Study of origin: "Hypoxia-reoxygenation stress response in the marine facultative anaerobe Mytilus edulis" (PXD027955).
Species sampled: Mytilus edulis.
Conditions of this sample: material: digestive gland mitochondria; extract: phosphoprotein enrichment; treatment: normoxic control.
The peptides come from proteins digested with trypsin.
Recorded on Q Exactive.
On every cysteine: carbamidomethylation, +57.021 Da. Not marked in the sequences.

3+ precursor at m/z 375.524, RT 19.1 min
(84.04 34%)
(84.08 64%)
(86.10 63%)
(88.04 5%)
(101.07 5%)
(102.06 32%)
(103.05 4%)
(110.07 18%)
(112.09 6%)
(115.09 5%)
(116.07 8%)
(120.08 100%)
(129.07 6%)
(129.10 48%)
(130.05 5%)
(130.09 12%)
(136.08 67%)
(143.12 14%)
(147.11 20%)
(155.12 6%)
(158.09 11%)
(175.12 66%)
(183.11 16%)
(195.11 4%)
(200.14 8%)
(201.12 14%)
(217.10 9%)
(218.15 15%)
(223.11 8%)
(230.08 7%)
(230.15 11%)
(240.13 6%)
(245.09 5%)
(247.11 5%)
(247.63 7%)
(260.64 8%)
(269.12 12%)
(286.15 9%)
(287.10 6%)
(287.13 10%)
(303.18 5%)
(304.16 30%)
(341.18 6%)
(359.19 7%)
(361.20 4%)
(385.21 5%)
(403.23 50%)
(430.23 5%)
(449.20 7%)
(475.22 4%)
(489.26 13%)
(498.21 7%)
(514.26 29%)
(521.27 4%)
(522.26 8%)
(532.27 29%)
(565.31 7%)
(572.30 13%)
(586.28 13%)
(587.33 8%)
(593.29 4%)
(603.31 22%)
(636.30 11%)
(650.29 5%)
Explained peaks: 175.12 = y1, 304.16 = y2, 403.23 = y3, 532.27 = y4, 603.31 = y5, 230.15 = b2, 359.19 = b3, 522.26 = b4, 593.29 = b5, 158.09 = y1-NH3, 286.15 = y2-H2O, 287.13 = y2-NH3, 514.26 = y4-H2O, 586.28 = y5-NH3, 341.18 = b3-H2O, 84.04 = E-H2O immonium, 84.08 = K-NH3 immonium, 102.06 = E immonium, 112.09 = R-NH3 immonium, 136.08 = Y immonium
Sequences that fit:
1) TKEYAEVER 99%
Mods: none | Molecular formula: C48H77N13O18 | Matched intensity: 48% | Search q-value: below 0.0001 | Protein: ABC-type glutathione-S-conjugate transporter (MEDL_3617, A0A8S3PYI9) | Location: 912-920